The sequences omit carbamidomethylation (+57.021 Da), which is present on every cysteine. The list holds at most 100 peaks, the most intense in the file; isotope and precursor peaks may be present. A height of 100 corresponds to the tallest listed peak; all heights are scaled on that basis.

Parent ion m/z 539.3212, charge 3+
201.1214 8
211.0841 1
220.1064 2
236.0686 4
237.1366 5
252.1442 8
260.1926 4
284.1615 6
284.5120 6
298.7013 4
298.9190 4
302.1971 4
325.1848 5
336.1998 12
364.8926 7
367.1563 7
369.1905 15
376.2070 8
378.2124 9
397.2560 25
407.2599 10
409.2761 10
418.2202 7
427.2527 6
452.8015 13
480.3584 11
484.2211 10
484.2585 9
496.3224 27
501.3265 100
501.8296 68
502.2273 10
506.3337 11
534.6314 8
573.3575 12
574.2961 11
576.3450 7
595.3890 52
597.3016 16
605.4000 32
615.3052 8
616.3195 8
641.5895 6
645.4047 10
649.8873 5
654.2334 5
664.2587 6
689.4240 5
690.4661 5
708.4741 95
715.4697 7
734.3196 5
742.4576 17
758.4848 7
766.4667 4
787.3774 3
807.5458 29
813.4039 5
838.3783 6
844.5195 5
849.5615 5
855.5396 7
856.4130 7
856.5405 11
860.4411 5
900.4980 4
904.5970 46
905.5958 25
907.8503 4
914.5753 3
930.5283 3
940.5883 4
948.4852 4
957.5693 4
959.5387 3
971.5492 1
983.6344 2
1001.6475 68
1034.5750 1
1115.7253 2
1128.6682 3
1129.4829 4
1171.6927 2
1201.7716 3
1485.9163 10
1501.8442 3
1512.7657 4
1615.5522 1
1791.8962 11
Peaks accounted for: 201.12 a(2), 260.19 y(2), 336.20 internal-VVH, 397.26 y(3), 409.28 internal-PVLV, 452.80 y(8)^2, 484.22 b(4)-18, 496.32 y(4), 501.33 y(9)^2, 501.83 y(9)^2 M+1, 502.23 b(4), 506.33 internal-PPVLV, 595.39 y(5), 597.30 b(5)-18, 605.40 internal-PPVLVV, 615.31 b(5), 645.40 internal-PVLVVH, 708.47 y(6), 742.46 y(13)-17^2, 807.55 y(7), 904.60 y(8), 905.60 y(8) M+1, 1001.65 y(9), 1201.77 y(11)
Leading candidate: DLWSLPPVLVVHLK
Match probability: 99%
Mods: none
Precursor error: -4.9 ppm
Protein: Ubiquitin carboxyl-terminal hydrolase 15 (Usp15, Q8R5H1)
Location: 823-836
Organism: Mus musculus
Observed mass: 1614.942 Da
Specificity: one end was not made by the enzyme
Residues the ladder does not order: D1-W3, L13-K14

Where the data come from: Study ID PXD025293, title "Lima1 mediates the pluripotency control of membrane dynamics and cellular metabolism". Organism: Mus musculus. Recorded for this sample: treatment: proximity-dependent biotinylation of Lima1 interactors; extract: anti-biotin antibody enrichment of biotinylated peptides. Digest: trypsin. Source instrument: timsTOF Pro. Where isotope peaks gave a fragment's charge, it was converted to its singly charged m/z.